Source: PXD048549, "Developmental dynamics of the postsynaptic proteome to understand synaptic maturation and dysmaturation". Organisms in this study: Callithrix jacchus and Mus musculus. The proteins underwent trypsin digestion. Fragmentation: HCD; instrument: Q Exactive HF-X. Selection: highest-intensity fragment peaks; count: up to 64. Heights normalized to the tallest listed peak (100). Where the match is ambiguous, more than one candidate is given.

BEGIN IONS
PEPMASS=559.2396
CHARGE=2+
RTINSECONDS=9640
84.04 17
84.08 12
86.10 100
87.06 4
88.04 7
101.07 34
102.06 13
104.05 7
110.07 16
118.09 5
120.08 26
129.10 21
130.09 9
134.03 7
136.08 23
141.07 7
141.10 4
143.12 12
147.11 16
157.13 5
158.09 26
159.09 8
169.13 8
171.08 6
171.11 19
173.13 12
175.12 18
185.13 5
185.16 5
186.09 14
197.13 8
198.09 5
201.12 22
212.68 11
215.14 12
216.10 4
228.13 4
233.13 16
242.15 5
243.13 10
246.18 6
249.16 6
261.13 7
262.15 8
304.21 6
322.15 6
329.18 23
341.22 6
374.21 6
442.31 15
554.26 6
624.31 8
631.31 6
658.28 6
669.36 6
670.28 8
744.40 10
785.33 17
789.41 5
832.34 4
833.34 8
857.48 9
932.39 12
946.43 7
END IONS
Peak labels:
immonium Q-NH3 84.04
a1 87.06
immonium Q 101.07
immonium F 120.08
a2 158.09
y1 175.12
b2 186.09
y2 262.15
y5 624.31
y6 785.33
y7 932.39
Best hit: NAFC[Carboxymethyl]SQFSR
Confidence: fairly confident, 85%
Runners-up: none close
Precursor mass error: -1.1 ppm; Peptide ends: one end was not made by the enzyme; Order taken from the database: N1-A2, S5-F7